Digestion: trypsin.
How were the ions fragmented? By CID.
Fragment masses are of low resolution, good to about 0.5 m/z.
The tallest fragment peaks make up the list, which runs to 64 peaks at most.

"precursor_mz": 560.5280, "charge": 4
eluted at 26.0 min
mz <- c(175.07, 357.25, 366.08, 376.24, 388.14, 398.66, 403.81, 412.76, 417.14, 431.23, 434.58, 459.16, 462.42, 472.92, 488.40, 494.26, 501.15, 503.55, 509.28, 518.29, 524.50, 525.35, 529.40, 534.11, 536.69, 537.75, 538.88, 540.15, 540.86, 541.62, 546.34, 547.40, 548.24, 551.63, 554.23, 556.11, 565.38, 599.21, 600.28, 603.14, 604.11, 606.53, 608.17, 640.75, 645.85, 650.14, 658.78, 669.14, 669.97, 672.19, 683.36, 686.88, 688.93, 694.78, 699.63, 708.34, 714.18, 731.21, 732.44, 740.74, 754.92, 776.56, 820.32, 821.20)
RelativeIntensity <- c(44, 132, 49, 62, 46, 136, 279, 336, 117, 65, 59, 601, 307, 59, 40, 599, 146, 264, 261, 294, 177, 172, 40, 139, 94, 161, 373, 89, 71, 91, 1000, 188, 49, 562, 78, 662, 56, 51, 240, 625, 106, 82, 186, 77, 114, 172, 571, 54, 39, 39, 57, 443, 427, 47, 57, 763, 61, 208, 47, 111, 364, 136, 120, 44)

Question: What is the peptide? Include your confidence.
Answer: (+229.16)-SLAVSHVC(+57.02)QC(+57.02)HQGELER
ID confidence: 0.99
Alternatives: none close

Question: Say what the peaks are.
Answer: {"175.07": "y1+", "366.08": "y6++", "412.76": "b6++", "417.14": "y3+", "434.58": "y7++", "462.42": "b7++", "501.15": "b3+", "518.29": "y12+++", "546.34": "y4+ or b12+++", "556.11": "p-H2O++++", "600.28": "b4+", "603.14": "y5+", "604.11": "y5+ 13C", "606.53": "b9++", "658.78": "y10++", "688.93": "b16+++", "708.34": "y11++", "714.18": "y6-NH3+", "731.21": "y6+", "754.92": "b11++", "776.56": "y12++", "820.32": "y13++"}

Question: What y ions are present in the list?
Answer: y1, y3, y5, y6, y7, y10, y11, y12 and y13.

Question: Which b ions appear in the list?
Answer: b3, b4, b6, b7, b9, b11 and b16.